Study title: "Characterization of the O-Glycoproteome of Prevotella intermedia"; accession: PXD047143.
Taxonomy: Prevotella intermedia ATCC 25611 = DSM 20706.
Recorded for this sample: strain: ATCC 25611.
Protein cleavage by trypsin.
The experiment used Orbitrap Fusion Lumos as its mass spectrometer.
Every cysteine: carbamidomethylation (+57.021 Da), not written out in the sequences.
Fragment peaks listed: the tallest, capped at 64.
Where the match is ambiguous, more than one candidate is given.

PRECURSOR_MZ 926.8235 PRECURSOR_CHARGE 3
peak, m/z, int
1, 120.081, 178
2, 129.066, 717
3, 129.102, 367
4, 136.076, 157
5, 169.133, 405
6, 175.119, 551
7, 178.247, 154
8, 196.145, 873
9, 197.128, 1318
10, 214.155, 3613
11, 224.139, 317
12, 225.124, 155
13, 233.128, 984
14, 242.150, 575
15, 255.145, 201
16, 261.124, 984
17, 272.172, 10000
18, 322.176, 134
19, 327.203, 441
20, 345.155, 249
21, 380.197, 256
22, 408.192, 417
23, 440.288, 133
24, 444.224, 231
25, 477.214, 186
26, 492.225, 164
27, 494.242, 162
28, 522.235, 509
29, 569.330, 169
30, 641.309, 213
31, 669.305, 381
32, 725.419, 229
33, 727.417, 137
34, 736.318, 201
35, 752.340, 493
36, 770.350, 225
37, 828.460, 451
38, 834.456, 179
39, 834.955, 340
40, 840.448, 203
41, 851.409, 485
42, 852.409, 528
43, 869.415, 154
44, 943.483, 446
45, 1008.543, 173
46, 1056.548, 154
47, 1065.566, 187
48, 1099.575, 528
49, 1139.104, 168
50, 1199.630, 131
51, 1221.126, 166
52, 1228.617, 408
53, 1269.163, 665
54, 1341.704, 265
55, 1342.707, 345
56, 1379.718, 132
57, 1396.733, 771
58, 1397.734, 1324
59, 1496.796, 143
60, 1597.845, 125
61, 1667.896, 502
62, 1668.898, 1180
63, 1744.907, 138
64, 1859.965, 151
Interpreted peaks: 175.119 = y1+, 272.172 = y2+, 727.417 = y6+, 828.460 = y7+, 943.483 = y8+, 1099.575 = y10+, 1228.617 = y11+, 1341.704 = y12+, 1667.896 = y15+, 834.456 = y15++, 242.150 = b2+, 255.145 = y2-NH3+, 1056.548 = y19-NH3++, 224.139 = b2-H2O+, 225.124 = b2-NH3+, 322.176 = b3-NH3+, 214.155 = a2+, 169.133 = int VP-CO, 197.128 = int VP, 233.128 = int PY-CO, 261.124 = int PY, 327.203 = int PTK, 408.192 = int PYF, 440.288 = int PTKL, 522.235 = int PYFN, 569.330 = int PTKLE, 669.305 = int PYFNF, 770.350 = int PYFNFT, 120.081 = immonium F, 136.076 = immonium Y, 834.955 = y15++ M+1, 1342.707 = y12+ M+1, 1668.898 = y15+ M+1
Best hit: QIPYFNFTVPTKLEGVDTNILDPR picked at isotope +1 [very likely]
Calculated monoisotopic mass: 2776.4436 Da